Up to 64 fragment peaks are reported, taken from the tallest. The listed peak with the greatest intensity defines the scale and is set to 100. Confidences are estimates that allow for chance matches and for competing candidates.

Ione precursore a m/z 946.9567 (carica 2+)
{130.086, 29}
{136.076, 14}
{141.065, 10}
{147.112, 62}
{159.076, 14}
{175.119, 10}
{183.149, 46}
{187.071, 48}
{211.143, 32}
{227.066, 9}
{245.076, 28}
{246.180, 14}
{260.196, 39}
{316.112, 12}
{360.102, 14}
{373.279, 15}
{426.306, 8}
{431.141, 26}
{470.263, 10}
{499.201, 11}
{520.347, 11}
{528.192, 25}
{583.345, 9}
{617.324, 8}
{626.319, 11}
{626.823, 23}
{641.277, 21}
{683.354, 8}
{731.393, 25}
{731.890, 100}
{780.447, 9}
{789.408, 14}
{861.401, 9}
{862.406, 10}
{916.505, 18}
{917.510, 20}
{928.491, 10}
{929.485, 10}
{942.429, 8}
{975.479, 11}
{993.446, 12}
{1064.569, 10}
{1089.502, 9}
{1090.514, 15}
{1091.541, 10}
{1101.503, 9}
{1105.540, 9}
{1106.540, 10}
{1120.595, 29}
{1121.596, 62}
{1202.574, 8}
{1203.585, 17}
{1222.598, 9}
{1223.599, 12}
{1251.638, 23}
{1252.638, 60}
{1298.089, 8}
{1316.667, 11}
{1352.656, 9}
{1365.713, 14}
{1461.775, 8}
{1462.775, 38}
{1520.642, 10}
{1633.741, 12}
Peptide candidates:
- ADEDPIMGFHQ[+0.9840]MFLLK (favoured, 80%)
- ADEDPIMGFHQMFLLK at M+1 (outside chance, 10%)
Organism: Homo sapiens
Fragment assignments (best match): 130.09 (y1-NH3+) | 147.11 (y1+) | 159.08 (a2+) | 183.15 (int. PI-CO) | 187.07 (b2+) | 211.14 (int. PI) | 227.07 (int. DE-H2O) | 245.08 (int. DE) | 260.20 (y2+) | 316.11 (b3+) | 360.10 (int. DED) | 373.28 (y3+) | 431.14 (b4+) | 520.35 (y4+) | 528.19 (b5+) | 626.82 (y10++) | 641.28 (b6+) | 683.35 (y11++) | 731.89 (y12++) | 780.45 (y6+) | 789.41 (y13++) | 1064.57 (y8+) | 1121.60 (y9+) | 1252.64 (y10+) | 1365.71 (y11+) | 1462.78 (y12+) | 1520.64 (b13+)

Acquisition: Organism(s): Homo sapiens. FFPE deparaffinized in xylene/ethanol; SDS/deoxycholate lysis, heat, modified FASP tryptic digestion, ethyl acetate surfactant removal; nanoLC C18 50 cm 180 min gradient, Q Exactive Plus positive mode, top-12 HCD, label-free. Conditions of this sample: material: colon mucosal biopsy (sigmoid colon); clinical group: healthy; treatment: snap frozen; time: 0 min before stabilization; method: label-free nanoLC-MS/MS, Q Exactive Plus, positive HCD. The protein sample was treated with trypsin for digestion. Note that fragmentation was by HCD.